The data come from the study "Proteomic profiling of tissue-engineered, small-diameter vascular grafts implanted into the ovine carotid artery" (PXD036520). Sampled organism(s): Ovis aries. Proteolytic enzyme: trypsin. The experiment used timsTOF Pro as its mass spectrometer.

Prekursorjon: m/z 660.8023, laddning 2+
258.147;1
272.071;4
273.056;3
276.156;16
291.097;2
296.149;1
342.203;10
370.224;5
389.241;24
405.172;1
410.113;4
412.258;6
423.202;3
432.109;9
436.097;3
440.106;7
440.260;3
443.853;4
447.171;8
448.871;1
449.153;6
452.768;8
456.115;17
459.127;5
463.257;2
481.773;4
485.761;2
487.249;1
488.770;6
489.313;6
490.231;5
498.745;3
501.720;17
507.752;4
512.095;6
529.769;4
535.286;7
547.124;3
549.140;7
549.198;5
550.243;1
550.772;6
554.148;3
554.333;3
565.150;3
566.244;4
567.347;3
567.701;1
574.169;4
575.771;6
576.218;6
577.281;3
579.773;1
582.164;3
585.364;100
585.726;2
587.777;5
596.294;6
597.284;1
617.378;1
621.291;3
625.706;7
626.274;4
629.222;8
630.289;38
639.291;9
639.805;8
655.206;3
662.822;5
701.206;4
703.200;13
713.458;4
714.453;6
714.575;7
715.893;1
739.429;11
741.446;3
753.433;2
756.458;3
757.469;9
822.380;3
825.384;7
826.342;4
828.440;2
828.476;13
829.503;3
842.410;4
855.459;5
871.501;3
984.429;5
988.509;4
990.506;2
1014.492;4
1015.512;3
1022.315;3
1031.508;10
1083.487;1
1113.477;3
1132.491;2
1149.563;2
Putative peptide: EC[Carbamidomethyl]C[Carbamidomethyl]DK[Carbamyl]PVLEK
Probability: 0.90
Precursor error: +3.8 ppm
Share of listed intensity explained: 35%
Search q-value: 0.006
Observed mass: 1319.590 Da
Peak labels: y2 276.156; y3 389.241; y5 585.364; y6 756.458; y7 871.501; y8 1031.508; y2-18 258.147; y5-18 567.347; y6-17 739.429; y6-17^2+ 370.224; y8-17 1014.492; y8-17^2+ 507.752; y9-17^2+ 587.777; b2-18 272.071; b3-18 432.109; b4-18 547.124; internal VLE 342.203; internal C[Carbamidomethyl]C[Carbamidomethyl]D 436.097